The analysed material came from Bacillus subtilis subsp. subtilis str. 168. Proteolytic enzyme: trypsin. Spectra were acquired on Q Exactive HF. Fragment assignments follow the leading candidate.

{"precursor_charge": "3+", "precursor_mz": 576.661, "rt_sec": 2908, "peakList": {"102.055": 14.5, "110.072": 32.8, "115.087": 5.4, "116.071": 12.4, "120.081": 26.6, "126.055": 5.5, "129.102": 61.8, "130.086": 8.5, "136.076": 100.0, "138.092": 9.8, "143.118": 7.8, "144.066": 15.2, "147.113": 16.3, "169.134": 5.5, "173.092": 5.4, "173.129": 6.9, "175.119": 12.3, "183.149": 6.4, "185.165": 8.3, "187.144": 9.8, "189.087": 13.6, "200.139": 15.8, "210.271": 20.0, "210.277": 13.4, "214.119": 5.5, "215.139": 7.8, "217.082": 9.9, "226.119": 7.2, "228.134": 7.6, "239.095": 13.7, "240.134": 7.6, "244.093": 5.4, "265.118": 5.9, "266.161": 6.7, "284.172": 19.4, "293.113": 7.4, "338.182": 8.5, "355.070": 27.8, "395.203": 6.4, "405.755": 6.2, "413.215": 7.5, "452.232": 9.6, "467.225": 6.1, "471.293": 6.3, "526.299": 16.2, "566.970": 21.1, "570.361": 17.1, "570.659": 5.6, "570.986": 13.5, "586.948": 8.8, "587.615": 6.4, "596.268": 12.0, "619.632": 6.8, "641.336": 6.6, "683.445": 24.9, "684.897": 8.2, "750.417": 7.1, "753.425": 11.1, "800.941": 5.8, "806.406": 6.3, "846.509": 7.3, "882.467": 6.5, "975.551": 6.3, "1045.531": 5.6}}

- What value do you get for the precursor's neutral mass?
  1726.961 Da, found by subtracting 1.00728 from the m/z and multiplying the difference by 3.

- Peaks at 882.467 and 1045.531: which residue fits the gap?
  Subtraction gives 163.064, which matches the residue mass of tyrosine (Y) (163.063).

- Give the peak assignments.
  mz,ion
136.076,imm(Y)
129.102,y1-H2O
110.072,imm(H)
120.081,b2-H2O^2
683.445,b6
284.172,y2
570.361,b5
147.113,y1
526.299,y4
200.139,int. NI-CO
102.055,imm(E)
570.986,parent-NH3^3
753.425,y6
187.144,int. LT-CO
130.086,y1-NH3
215.139,int. LT
228.134,int. NI
240.134,b2-NH3
413.215,y3
293.113,int. YE
846.509,b7
266.161,y2-H2O
882.467,y7
395.203,y3-H2O
471.293,b4
975.551,b8
265.118,int. YE-CO
1045.531,y8
570.659,parent-H2O^3
244.093,int. EN

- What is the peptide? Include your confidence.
  KQLTVLYENILEHK
Chance of being right: 0.99

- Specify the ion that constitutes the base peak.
  The ion imm(Y) gives the peak at m/z 136.076; it corresponds to the immonium ion of tyrosine.

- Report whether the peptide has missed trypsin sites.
  Missed cleavages: 1; C-terminal to K1.

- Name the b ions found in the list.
  b4, b5, b6, b7 and b8.

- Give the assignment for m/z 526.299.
  Ion y4 is the peak at m/z 526.299: the last 4 residues (LEHK), charge 1+.